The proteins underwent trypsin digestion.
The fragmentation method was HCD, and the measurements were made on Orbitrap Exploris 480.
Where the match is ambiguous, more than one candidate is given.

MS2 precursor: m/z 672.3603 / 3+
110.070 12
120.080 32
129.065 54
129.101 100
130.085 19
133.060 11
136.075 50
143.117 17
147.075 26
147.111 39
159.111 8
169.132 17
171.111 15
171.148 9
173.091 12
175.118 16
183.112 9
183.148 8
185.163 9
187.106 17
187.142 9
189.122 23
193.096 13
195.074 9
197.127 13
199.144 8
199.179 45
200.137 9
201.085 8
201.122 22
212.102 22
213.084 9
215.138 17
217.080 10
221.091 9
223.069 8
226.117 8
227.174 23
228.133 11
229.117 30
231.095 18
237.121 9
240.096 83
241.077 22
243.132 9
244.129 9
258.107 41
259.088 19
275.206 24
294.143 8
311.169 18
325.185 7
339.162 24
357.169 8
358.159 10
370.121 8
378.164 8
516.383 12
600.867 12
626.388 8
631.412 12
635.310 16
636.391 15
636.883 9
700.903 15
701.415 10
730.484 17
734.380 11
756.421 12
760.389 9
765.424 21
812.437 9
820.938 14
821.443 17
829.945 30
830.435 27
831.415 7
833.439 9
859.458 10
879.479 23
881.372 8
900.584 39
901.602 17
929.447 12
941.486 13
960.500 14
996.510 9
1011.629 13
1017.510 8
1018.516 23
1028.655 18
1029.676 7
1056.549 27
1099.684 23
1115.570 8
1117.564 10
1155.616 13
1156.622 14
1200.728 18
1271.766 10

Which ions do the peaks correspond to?
* 129.101 = y1-H2O
* 130.085 = y1-NH3
* 147.111 = y1
* 226.117 = internal-ATA-H2O
* 240.096 = b2-H2O
* 244.129 = internal-ATA
* 258.107 = b2
* 275.206 = y2
* 339.162 = b3-H2O
* 358.159 = internal-VEE
* 516.383 = y4
* 600.867 = y11^2
* 631.412 = y5
* 636.391 = y12^2
* 700.903 = y13^2
* 730.484 = y6
* 756.421 = y14-H2O^2
* 765.424 = y14^2
* 820.938 = y15-H2O^2
* 821.443 = y15-NH3^2
* 829.945 = y15^2
* 879.479 = y16^2
* 900.584 = y8
* 1011.629 = y9-NH3
* 1028.655 = y9
* 1099.684 = y10
* 1200.728 = y11
* 1271.766 = y12

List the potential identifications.
1. EQVEEEATAQGIVDKIKK (0.99)

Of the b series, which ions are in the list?
b2.